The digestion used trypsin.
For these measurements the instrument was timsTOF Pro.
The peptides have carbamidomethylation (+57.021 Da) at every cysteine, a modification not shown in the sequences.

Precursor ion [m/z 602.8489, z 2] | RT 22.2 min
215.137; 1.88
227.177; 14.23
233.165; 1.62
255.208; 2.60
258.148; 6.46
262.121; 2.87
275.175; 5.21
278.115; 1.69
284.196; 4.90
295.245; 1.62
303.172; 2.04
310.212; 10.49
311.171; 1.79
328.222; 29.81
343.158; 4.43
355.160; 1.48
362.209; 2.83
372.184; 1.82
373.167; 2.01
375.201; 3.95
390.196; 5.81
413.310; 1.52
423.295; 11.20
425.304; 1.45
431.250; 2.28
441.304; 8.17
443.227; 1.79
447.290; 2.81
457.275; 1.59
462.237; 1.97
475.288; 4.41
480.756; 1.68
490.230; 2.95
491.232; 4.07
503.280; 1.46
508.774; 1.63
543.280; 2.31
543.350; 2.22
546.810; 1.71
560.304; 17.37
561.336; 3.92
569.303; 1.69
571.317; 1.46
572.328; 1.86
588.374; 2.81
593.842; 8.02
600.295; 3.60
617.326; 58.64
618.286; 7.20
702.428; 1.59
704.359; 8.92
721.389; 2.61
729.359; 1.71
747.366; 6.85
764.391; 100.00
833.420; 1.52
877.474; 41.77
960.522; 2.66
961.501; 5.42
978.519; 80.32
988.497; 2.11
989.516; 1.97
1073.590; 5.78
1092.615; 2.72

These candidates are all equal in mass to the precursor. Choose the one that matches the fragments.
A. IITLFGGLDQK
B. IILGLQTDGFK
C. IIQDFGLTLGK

Answer: A (IITLFGGLDQK).

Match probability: 99%
Assignments:
275.175,y2
390.196,y3
503.280,y4
560.304,y5
617.326,y6
764.391,y7
877.474,y8
978.519,y9
227.177,b2
328.222,b3
441.304,b4
588.374,b5
702.428,b7
258.148,y2-NH3
372.184,y3-H2O
373.167,y3-NH3
543.280,y5-NH3
600.295,y6-NH3
747.366,y7-NH3
960.522,y9-H2O
961.501,y9-NH3
480.756,y9-H2O²⁺
1073.590,y10-H2O
310.212,b3-H2O
423.295,b4-H2O
413.310,a4
593.842,p-H2O²⁺
215.137,int(IT)
343.158,int(GGLD)
362.209,int(TLF)
375.201,int(LFGG)
475.288,int(ITLF)